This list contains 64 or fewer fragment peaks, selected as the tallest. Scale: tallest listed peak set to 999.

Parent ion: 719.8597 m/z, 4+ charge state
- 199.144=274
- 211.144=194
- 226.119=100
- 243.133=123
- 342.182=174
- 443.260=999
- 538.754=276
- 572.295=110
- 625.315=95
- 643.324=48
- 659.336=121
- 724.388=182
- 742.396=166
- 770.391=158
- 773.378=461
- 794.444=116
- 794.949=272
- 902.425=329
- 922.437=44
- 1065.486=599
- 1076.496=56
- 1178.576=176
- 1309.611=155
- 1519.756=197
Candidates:
  VVIDESVIEGTSQPLMIYENSEPQAK (probable, 90%)
Elemental formula: C125H202N30O45S; Theoretical neutral mass: 2875.4161 Da; Bond coverage: 12 of 25; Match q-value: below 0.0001; Source protein: ATP-dependent Clp protease ATP-binding subunit ClpX (clpX, Q88KI9); Taxon: Pseudomonas putida; Precursor neutral mass: 2875.410 Da
Annotated peaks:
  199.144 b2
  211.144 internal PL
  226.119 internal QP
  243.133 internal IE
  342.182 internal PLM
  443.260 y4
  572.295 y5
  625.315 b6-H2O
  643.324 b6
  659.336 y6
  724.388 b7-H2O
  742.396 b7
  773.378 y7
  902.425 y8
  1065.486 y9
  1178.576 y10
  1309.611 y11
  1519.756 y13

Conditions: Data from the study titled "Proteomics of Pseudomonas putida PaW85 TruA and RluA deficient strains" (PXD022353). Source species: Pseudomonas putida KT2440. Experimental condition: strain: PaW85 (KT2440 isogenic); material: whole cells; genotype: wild type; medium: M9 glucose + casamino acids; time: mid-log phase. The peptides come from proteins digested with trypsin. Which instrument? LTQ Orbitrap XL.